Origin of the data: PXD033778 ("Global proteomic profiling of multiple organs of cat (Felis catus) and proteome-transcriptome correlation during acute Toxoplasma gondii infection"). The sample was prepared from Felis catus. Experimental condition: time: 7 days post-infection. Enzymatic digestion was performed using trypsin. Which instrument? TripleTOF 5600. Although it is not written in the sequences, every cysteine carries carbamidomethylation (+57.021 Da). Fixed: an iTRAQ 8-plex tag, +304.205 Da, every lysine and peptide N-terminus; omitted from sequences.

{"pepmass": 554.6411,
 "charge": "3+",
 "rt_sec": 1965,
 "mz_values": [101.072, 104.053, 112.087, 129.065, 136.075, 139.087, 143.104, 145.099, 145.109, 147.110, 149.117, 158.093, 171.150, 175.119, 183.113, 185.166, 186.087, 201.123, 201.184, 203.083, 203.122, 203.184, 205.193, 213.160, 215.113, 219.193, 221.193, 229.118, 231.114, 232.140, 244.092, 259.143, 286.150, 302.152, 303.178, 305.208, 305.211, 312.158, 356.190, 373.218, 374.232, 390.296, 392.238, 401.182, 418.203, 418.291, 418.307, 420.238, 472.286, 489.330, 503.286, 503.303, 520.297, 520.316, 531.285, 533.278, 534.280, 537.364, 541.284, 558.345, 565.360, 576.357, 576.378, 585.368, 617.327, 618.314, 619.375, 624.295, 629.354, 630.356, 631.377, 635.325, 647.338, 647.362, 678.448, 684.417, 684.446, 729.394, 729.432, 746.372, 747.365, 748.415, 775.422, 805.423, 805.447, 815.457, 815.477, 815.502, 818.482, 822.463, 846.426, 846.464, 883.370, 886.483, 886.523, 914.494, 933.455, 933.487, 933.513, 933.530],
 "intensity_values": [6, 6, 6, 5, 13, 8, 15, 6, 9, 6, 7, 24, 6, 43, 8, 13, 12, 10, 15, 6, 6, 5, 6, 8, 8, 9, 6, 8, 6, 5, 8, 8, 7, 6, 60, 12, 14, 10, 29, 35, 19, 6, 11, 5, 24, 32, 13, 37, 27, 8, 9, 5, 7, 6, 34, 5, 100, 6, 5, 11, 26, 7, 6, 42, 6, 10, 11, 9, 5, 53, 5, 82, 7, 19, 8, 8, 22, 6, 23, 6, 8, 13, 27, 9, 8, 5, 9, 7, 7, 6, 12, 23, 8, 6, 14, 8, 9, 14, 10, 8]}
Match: SQDLGQVVLDAGR (prob. 99%)
Modified residues: only the fixed ones | Chemical formula: C63[13C]7H120N21[15N]O24 | Monoisotopic mass: 1660.9051 Da | Share of listed intensity explained: 37% | Bond coverage: 12 of 12 | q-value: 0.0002 | Protein: Laminin subunit alpha 5 (LAMA5, A0ABI7WF80) | Residues: 2666-2678 | Precursor neutral mass: 1660.901 Da | Stretches of unproven order: none
Annotation: immonium Q (101.072); immonium R-17 (112.087); y1-17 (158.093); y1 (175.119); y2-17 (215.113); y2 (232.140); internal DAG (244.092); y3-17 (286.150); y3 (303.178); whole tag (305.211); b1 (392.238); y4-17 (401.182); y4 (418.203); y8-18^2 (420.238); b2-17 (503.286); b2 (520.297); y5 (531.285); b3-18 (617.327); b3-17 (618.314); y6 (630.356); b3 (635.325); y7 (729.432); b4 (748.415); b5 (805.447); y9 (914.494); b6 (933.487)
Probable co-eluting peptide: DNIQAMVIVPTR [z=3] - y3 (373.218); y4 (472.286); b2 (534.280); y5 (585.368); b3 (647.362); b4 (775.422); y7 (815.477); b5 (846.464)